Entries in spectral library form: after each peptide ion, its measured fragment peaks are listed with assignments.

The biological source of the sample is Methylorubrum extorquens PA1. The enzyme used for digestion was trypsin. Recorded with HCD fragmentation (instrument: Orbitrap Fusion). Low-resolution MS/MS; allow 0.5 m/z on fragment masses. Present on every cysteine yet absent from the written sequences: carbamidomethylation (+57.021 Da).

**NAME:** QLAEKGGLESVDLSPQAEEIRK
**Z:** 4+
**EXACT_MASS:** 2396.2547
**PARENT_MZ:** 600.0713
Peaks
120.19;17% 129.18;14% [y1-H2O] 130.21;14% 143.28;13% 158.98;12% 173.21;19% 197.05;13% 207.11;82%
235.17;47% 306.15;57% 342.28;15% 343.11;37% [b7++] 422.04;14% 447.91;20% 455.01;13% 457.53;19%
484.33;23% 485.75;89% 486.37;13% 489.27;14% 499.29;13% 501.17;30% 508.18;14% 513.41;13%
521.88;30% 529.30;16% [y9++] 538.91;14% 545.22;16% [y4] 546.98;34% 556.65;15% 578.32;14% 578.98;18%
581.49;16% 584.80;13% 585.57;44% 590.39;12% 591.37;26% 592.00;14% 594.61;13% 595.83;67% [p-H2O++++]
596.61;21% 603.71;14% 605.65;35% 643.55;67% [y11++] 648.63;22% 652.47;23% 664.08;13% 667.23;17%
674.38;31% [y5] 705.52;16% [b14-H2O++] 713.19;12% 719.56;14% [y20+++] 731.54;100% 732.45;21% 736.59;39% [y13++] 745.48;36% [y6]
789.52;19% 894.56;39% 906.39;15% 965.50;50% 970.59;33% [y8] 981.22;14% 996.95;14% 1057.64;14% [y9]
//
P(correct): 99%

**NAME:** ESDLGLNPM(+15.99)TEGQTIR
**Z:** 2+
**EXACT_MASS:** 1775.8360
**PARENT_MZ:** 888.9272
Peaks
129.16;10% 175.10;15% [y1] 201.08;11% 228.14;9% 243.09;9% 245.13;11% 286.07;17% 288.14;10% [y2]
294.14;9% 300.34;9% 314.10;25% [b3-H2O] 328.08;10% 332.13;27% [b3] 355.17;15% 381.30;12% 382.75;9%
399.13;19% 400.06;15% 413.23;10% 417.21;10% [a4] 427.18;10% [b4-H2O] 445.19;10% [b4] 484.25;28% [b5-H2O] 485.16;14%
502.31;9% [b5] 513.28;14% 524.55;33% [y9++] 553.39;9% 570.22;14% 574.36;16% [y5] 587.40;9% [a6] 592.43;10%
597.52;21% 615.33;25% [b6] 616.49;9% [b6 isotope] 624.31;12% 674.86;15% 676.08;15% 685.32;12% 703.59;12%
729.46;9% [b7] 781.32;19% 799.76;17% 800.44;13% 803.71;10% 804.52;18% [y7] 845.88;12% 847.65;9%
870.92;13% 880.38;9% 892.09;9% 897.40;9% 956.86;9% 984.60;56% 1048.54;100% [y9] 1049.57;39% [y9 isotope]
1071.78;11% 1098.64;14% 1099.54;13% 1115.52;9% 1130.56;9% 1162.58;29% [y10] 1163.67;19% [y10 isotope] 1332.83;14% [y12]
//
P(correct): 99%

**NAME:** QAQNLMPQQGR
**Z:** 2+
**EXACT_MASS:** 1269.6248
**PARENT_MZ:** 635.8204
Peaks
129.16;2% 154.05;4% 155.06;5% 172.07;5% [a2] 175.22;3% [y1] 182.16;8% [b2-H2O] 183.12;5% 200.18;10% [b2]
226.11;3% 232.03;8% [y2] 243.12;6% 293.26;3% [y5++] 310.14;5% [b3-H2O] 311.01;14% 312.13;2% 314.18;2%
328.22;6% [b3] 339.18;3% 358.76;3% [y6++] 360.12;3% [y3] 380.11;3% 388.97;3% 397.23;9% 407.69;3%
423.95;6% 425.14;19% [b4-NH3] 426.17;3% [b4-NH3 isotope] 427.26;3% 442.40;3% 487.52;2% 488.27;3% [y4] 493.19;4%
509.83;4% 510.45;3% 521.21;6% 527.47;10% 537.29;6% [b5-H2O] 538.24;41% [b5-NH3] 539.25;6% [b5-NH3 isotope] 555.10;4%
558.29;3% 567.53;2% 568.24;7% [y5-NH3] 576.33;5% 584.68;2% 585.32;100% [y5] 586.34;17% [y5 isotope] 592.20;2%
593.36;3% 618.39;8% 626.85;47% [p-H2O++] 627.47;30% 668.37;4% [b6-H2O] 669.30;3% 716.35;42% [y6] 717.26;15% [y6 isotope]
726.39;3% 741.37;3% 829.47;16% [y7] 830.37;3% [y7 isotope] 943.51;11% [y8] 944.45;9% 1054.62;5% [y9-NH3] 1071.59;13% [y9]
//
P(correct): 99%